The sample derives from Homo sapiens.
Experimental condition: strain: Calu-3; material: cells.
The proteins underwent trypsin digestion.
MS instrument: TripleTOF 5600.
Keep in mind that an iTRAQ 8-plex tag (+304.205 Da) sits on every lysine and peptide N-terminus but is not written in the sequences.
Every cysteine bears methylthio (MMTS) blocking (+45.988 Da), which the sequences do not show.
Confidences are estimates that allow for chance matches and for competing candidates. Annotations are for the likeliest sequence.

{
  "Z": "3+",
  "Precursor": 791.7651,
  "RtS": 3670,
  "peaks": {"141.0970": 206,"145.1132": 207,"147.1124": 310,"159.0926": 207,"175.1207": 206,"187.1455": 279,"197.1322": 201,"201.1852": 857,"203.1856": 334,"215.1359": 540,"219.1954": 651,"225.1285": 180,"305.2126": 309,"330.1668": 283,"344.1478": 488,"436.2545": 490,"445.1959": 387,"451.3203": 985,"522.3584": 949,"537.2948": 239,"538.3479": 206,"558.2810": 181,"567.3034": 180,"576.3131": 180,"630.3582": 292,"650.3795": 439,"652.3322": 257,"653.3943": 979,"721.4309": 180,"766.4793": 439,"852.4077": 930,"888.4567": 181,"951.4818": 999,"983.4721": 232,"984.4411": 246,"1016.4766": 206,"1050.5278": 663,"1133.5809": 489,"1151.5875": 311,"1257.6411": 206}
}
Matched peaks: 451.3203 is y1 +K, 522.3584 is y2 +A, 653.3943 is y3 +M, 766.4793 is y4 +I, 436.2545 is b1 +M, 537.2948 is b2 +T, 650.3795 is b3 +L, 721.4309 is b4 +A, 951.4818 is b6 +DD, 1050.5278 is b7 +V, 1151.5875 is b8 +T, 1133.5809 is b8-H2O, 330.1668 is internal-TLD, 344.1478 is internal-LDD, 445.1959 is internal-TLDD, 305.2126 is cleaved tag
Leading candidate: MTLADDVTLDDLIMAK (99%)
Theoretical neutral mass: 2372.2792 Da
Mass error: -2.4 ppm
Intensity explained: 54%
Cleavages seen: 11 of 15
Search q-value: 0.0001
Protein: 26S proteasome regulatory subunit 4 (PSMC1, P62191)
Protein positions: 372-387
Organism: Homo sapiens
Order not fixed by the main ion series: L9-L12